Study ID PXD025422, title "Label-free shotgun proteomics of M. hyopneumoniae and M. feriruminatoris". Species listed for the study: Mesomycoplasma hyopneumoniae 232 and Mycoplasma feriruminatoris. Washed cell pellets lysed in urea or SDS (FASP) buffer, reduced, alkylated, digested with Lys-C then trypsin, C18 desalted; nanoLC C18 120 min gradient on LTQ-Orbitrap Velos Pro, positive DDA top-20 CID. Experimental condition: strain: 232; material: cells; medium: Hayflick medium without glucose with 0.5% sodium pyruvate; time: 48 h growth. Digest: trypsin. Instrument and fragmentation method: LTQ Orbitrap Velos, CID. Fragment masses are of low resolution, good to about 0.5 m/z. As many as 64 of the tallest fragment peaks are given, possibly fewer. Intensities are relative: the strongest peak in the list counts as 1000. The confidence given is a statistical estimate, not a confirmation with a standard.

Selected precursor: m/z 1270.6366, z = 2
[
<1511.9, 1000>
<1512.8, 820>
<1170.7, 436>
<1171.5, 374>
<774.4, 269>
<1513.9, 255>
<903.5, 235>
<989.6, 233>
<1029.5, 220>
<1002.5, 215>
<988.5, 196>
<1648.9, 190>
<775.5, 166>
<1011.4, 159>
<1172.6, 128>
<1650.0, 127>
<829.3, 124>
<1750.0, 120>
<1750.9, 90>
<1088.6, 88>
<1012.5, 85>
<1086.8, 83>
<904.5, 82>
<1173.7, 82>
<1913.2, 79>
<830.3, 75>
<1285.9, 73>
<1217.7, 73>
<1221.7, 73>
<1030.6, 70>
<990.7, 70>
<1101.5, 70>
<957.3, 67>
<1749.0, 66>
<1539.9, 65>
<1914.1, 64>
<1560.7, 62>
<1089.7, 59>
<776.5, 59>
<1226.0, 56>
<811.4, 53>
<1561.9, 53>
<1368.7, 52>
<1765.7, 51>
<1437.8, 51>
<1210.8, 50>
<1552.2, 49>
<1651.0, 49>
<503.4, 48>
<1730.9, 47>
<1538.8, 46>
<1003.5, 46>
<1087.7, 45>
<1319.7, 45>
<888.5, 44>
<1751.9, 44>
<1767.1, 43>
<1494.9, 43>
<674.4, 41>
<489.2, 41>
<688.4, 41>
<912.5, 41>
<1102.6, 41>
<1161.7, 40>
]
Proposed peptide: TVPAC[+57.0215]VYTHPEIAVVGLTEEQAR
Estimated probability: 90%
Molecular formula: C111H178N30O36S | Theoretical neutral mass: 2539.2741 Da | Precursor error: -6.1 ppm | Source protein: Dihydrolipoyl dehydrogenase (pdhD, Q600F1) | Position in protein: 494-516 | Species: Mesomycoplasma hyopneumoniae | Precursor neutral mass: 2539.259 Da | Residues whose order the peaks leave open: T1-V2, P3-A4, C5-Y7, P10-I12, G16-E19, E20-R23
Peak identities: 503.4 -> y4; 903.5 -> y8; 904.5 -> y8 13C; 1002.5 -> y9; 1003.5 -> y9 13C; 1011.4 -> b9-H2O; 1012.5 -> b9-H2O 13C; 1029.5 -> b9; 1030.6 -> b9 13C; 1086.8 -> y19++; 1101.5 -> y10; 1102.6 -> y10 13C; 1161.7 -> y21-H2O++; 1170.7 -> y21++; 1172.6 -> y11; 1173.7 -> y11 13C; 1368.7 -> b12; 1494.9 -> y14-NH3; 1511.9 -> y14; 1512.8 -> y14 13C; 1538.8 -> b14; 1648.9 -> y15; 1650.0 -> y15 13C; 1750.0 -> y16; 1750.9 -> y16 13C